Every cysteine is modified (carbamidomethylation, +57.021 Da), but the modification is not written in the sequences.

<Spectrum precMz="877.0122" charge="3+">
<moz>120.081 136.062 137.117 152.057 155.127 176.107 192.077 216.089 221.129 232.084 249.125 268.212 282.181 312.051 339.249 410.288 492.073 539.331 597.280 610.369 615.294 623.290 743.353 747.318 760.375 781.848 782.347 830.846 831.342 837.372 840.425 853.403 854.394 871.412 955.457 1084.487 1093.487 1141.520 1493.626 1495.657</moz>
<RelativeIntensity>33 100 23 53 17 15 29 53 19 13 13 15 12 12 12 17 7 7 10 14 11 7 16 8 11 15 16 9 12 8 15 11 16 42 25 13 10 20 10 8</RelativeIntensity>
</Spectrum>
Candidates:
- FTDK[Label:13C(6)15N(2)]DQQPS[Phospho]GS[Phospho]EGEDDDAEAALK[Label:13C(6)15N(2)]	99%
Mods: a heavy SILAC label on K4, phosphorylation on S9, phosphorylation on S11 and a heavy SILAC label on K23
Elemental formula: C88[13C]12H155N23[15N]4O51P2
Theoretical neutral mass: 2628.0124 Da
Taxon: Homo sapiens
Assignments:
120.081	immonium F
137.117	y(1)-H2O
155.127	y(1)
221.129	a(2)
249.125	b(2)
268.212	y(2)
339.249	y(3)
410.288	y(4)
539.331	y(5)
597.280	b(5)-H2O
610.369	y(6)
615.294	b(5)
743.353	b(6)
830.846	y(16)-H3PO4(2+)
831.342	y(16)-H3PO4(2+) 13C
840.425	y(8)
853.403	b(7)-H2O
854.394	b(7)-NH3
871.412	b(7)
955.457	y(9)
1084.487	y(10)
1141.520	y(11)

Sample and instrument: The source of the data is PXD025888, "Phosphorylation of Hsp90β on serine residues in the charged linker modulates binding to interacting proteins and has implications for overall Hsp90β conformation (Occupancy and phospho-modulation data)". The origin of the sample is Homo sapiens. The instrument in this experiment was Orbitrap Fusion.